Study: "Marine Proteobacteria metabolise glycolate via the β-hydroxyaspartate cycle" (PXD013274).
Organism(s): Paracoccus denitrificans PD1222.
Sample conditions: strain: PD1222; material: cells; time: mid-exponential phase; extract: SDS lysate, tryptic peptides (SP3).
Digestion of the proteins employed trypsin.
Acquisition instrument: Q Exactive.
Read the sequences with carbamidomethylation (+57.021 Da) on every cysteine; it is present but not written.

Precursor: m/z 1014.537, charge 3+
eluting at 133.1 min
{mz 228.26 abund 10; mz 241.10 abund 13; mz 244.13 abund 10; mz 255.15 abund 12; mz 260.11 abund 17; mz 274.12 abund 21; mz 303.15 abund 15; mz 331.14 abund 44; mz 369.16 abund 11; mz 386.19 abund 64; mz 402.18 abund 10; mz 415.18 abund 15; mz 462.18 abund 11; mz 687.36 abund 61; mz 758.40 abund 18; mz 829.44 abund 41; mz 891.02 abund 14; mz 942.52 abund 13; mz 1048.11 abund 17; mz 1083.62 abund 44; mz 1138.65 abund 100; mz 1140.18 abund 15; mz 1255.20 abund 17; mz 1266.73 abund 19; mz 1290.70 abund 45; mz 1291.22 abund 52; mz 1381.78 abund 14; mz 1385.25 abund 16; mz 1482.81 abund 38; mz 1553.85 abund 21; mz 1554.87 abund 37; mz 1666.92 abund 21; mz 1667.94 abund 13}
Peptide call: MAAGMADDLATTLLLATDKPVLAAPAMNVR
Confidence: near certain, 99%
Modifications: none; Elemental formula: C131H225N35O41S3; Matched intensity: 71%; Backbone bonds with an ion: 17 of 29; Protein's organism: Paracoccus denitrificans; Residues the ladder does not order: M1-A3, T11-L14, P20-V21, P25-R30
Identified fragments: [(687.36, "y6"), (758.40, "y7"), (829.44, "y8"), (942.52, "y9"), (1138.65, "y11"), (1266.73, "y12"), (1381.78, "y13"), (1482.81, "y14"), (1553.85, "y15"), (1666.92, "y16"), (1048.11, "y20++"), (1083.62, "y21++"), (1140.18, "y22++"), (1255.20, "y24++"), (1290.70, "y25++"), (274.12, "b3"), (331.14, "b4"), (462.18, "b5"), (303.15, "a4"), (244.13, "DK internal"), (260.11, "AGM internal"), (415.18, "ADDL internal")]